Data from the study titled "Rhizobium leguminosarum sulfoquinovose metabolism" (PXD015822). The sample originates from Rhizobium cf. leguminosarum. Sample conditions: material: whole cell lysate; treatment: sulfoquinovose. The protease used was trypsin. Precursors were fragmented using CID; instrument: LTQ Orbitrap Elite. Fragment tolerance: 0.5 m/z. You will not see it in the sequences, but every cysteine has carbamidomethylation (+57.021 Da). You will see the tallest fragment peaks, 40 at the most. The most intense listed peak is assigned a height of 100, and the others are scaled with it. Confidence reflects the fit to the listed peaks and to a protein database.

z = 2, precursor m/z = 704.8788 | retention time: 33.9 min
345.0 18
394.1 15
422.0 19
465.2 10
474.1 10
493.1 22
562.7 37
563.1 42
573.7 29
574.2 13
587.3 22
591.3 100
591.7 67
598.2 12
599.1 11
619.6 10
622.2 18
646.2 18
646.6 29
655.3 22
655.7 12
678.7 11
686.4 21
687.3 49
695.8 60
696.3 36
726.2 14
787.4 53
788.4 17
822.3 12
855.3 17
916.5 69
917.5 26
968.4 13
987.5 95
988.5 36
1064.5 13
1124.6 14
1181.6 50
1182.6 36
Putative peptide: VQGHAETVLEAVR [confident, 99%]
PTMs: none
Elemental formula: C60H101N19O20
Precursor mass error: -2.8 ppm
Share of listed intensity explained: 66%
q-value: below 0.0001
Observed mass: 1407.743 Da
Identified fragments:
- 345.0: y3 +AVR
- 474.1: y4 +E
- 587.3: y5 +L
- 686.4: y6 +V
- 787.4: y7 +T
- 916.5: y8 +E
- 987.5: y9 +A
- 1124.6: y10 +H
- 563.1: y10^2
- 1181.6: y11 +G
- 591.3: y11^2
- 655.3: y12^2 +Q
- 422.0: b4
- 493.1: b5 +A
- 622.2: b6 +E
- 822.3: b8 +TV
- 1064.5: b10 +LE
- 465.2: a5
- 394.1: a4 or y7^2
- 695.8: parent-H2O^2
- 788.4: y7 iso1
- 988.5: y9 iso1
- 1182.6: y11 iso1